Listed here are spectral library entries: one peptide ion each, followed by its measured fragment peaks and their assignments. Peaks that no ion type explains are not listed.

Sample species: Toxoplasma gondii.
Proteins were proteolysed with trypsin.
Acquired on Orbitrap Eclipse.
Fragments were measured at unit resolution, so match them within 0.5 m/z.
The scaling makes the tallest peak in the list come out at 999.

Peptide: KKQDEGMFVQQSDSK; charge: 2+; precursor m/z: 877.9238
m/z=147.1 | abundance=202 | ion=y(1);
m/z=234.2 | abundance=907 | ion=y(2);
m/z=240.2 | abundance=199 | ion=b(2)-NH3;
m/z=257.2 | abundance=587 | ion=b(2);
m/z=349.2 | abundance=203 | ion=y(3);
m/z=367.4 | abundance=174 | ion=b(3)-H2O;
m/z=385.3 | abundance=182 | ion=b(3);
m/z=436.3 | abundance=542 | ion=y(4);
m/z=500.3 | abundance=433 | ion=b(4);
m/z=501.3 | abundance=196 | ion=b(4) isotope;
m/z=546.3 | abundance=207 | ion=y(5)-H2O;
m/z=547.3 | abundance=304 | ion=y(5)-NH3;
m/z=564.3 | abundance=488 | ion=y(5);
m/z=565.3 | abundance=182 | ion=y(5) isotope;
m/z=629.4 | abundance=394 | ion=b(5);
m/z=674.3 | abundance=204 | ion=y(6)-H2O;
m/z=675.4 | abundance=444 | ion=y(6)-NH3;
m/z=692.4 | abundance=720 | ion=y(6);
m/z=693.4 | abundance=330 | ion=y(6) isotope;
m/z=761.6 | abundance=365 | ion=b(13)++;
m/z=791.5 | abundance=467 | ion=y(7);
m/z=792.5 | abundance=182 | ion=y(7) isotope;
m/z=817.5 | abundance=313 | ion=b(7);
m/z=818.5 | abundance=155 | ion=b(7) isotope;
m/z=869.3 | abundance=999 | ion=precursor-H2O++;
m/z=936.6 | abundance=152 | ion=a(8);
m/z=938.6 | abundance=457 | ion=y(8);
m/z=939.6 | abundance=258 | ion=y(8) isotope;
m/z=964.6 | abundance=244 | ion=b(8);
m/z=965.7 | abundance=189 | ion=b(8) isotope;
m/z=1063.6 | abundance=509 | ion=b(9);
m/z=1064.7 | abundance=317 | ion=b(9) isotope;
m/z=1069.6 | abundance=167 | ion=y(9);
m/z=1126.7 | abundance=447 | ion=y(10);
m/z=1127.7 | abundance=336 | ion=y(10) isotope;
m/z=1191.7 | abundance=272 | ion=b(10);
m/z=1192.8 | abundance=221 | ion=b(10) isotope;
m/z=1255.7 | abundance=332 | ion=y(11);
m/z=1256.7 | abundance=272 | ion=y(11) isotope;
m/z=1370.7 | abundance=322 | ion=y(12);
m/z=1371.7 | abundance=299 | ion=y(12) isotope;
m/z=1498.8 | abundance=332 | ion=y(13);
m/z=1499.8 | abundance=312 | ion=y(13) isotope;
m/z=1521.8 | abundance=173 | ion=b(13)
Conf.: 0.99

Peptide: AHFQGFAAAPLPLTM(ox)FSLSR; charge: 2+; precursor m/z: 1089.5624
m/z=209.1 | abundance=793 | ion=b(2);
m/z=356.1 | abundance=749 | ion=b(3);
m/z=484.2 | abundance=446 | ion=b(4);
m/z=541.2 | abundance=394 | ion=b(5);
m/z=660.4 | abundance=293 | ion=a(6);
m/z=688.4 | abundance=309 | ion=b(6);
m/z=731.4 | abundance=383 | ion=a(7);
m/z=759.4 | abundance=476 | ion=b(7);
m/z=830.5 | abundance=808 | ion=b(8);
m/z=831.6 | abundance=398 | ion=b(8) isotope;
m/z=901.5 | abundance=567 | ion=b(9);
m/z=902.5 | abundance=380 | ion=b(9) isotope;
m/z=1067.7 | abundance=529 | ion=y(9);
m/z=1277.8 | abundance=999 | ion=y(11);
m/z=1278.7 | abundance=341 | ion=y(11) isotope;
m/z=1348.8 | abundance=332 | ion=y(12);
m/z=1349.8 | abundance=344 | ion=y(12) isotope;
m/z=1419.9 | abundance=431 | ion=y(13);
m/z=1421.0 | abundance=292 | ion=y(13) isotope;
m/z=1490.9 | abundance=469 | ion=y(14)
Conf.: 0.99

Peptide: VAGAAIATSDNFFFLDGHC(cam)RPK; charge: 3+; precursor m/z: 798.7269
m/z=120.1 | abundance=177 | ion=immonium F;
m/z=129.2 | abundance=161 | ion=y(1)-H2O;
m/z=171.1 | abundance=158 | ion=b(2);
m/z=200.1 | abundance=228 | ion=a(3);
m/z=228.2 | abundance=194 | ion=b(3);
m/z=271.2 | abundance=256 | ion=a(4);
m/z=560.3 | abundance=166 | ion=y(4);
m/z=754.4 | abundance=263 | ion=y(6);
m/z=769.7 | abundance=244 | ion=y(12)++;
m/z=870.8 | abundance=323 | ion=y(14)++;
m/z=921.3 | abundance=547 | ion=y(15)++;
m/z=956.7 | abundance=999 | ion=y(16)++;
m/z=982.6 | abundance=164 | ion=y(8);
m/z=1013.3 | abundance=219 | ion=y(17)++;
m/z=1048.8 | abundance=255 | ion=y(18)++;
m/z=1112.6 | abundance=315 | ion=y(20)++
Conf.: 0.99